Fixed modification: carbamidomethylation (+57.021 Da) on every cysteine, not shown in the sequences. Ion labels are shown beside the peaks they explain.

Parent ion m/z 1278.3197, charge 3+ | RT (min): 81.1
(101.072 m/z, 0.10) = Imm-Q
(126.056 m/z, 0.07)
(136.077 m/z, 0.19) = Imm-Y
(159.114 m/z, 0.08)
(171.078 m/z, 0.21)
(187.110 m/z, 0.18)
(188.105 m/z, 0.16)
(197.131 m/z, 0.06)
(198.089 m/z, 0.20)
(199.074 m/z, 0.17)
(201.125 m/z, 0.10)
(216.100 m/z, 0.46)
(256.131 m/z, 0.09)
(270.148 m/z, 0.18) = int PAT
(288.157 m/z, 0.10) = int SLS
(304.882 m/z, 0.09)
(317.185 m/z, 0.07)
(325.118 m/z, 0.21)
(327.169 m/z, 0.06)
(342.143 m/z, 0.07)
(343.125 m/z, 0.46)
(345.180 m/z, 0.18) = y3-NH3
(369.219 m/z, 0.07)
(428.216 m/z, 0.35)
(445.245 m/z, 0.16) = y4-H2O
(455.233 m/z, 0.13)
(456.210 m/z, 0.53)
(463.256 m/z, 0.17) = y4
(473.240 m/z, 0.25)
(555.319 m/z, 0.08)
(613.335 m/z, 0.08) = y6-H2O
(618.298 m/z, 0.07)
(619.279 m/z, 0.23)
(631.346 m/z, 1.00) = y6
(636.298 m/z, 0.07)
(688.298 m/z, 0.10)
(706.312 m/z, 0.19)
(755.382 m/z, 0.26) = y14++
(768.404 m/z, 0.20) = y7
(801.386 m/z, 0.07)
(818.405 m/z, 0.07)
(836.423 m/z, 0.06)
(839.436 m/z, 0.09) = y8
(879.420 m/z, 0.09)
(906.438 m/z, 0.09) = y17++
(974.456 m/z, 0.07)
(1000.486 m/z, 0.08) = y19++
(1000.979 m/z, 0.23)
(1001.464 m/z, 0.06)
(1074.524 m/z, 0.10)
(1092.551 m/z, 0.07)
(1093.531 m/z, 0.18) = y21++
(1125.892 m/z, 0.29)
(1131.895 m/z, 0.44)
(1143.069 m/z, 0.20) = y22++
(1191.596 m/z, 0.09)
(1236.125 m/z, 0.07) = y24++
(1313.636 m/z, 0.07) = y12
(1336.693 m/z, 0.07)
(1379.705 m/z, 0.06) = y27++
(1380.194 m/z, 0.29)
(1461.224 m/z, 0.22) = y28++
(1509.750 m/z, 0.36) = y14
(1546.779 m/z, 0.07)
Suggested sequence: PSVRQSSGLYSLSSVVSVTSSSQPVTCNVAHPATNTK
How sure: fairly confident
Elemental formula: C161H266N48O58S
Explained intensity: 37%
Bond coverage: 13 of 36
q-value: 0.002
Precursor neutral mass: 3831.937 Da
Order not fixed by the main ion series: P1-L9, S11-S13, S14-V15, S17-V18, T19-S20, S21-Q23, P24-V25, T26-V29, P32-A33, T34-K37

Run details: The analysed material came from Oryctolagus sp. 'Rabbit_OD'. Recorded for this sample: material: purified SUMO-remnant antibody; treatment: cross-linked with NQTGG peptide (DSS). enzyme=trypsin.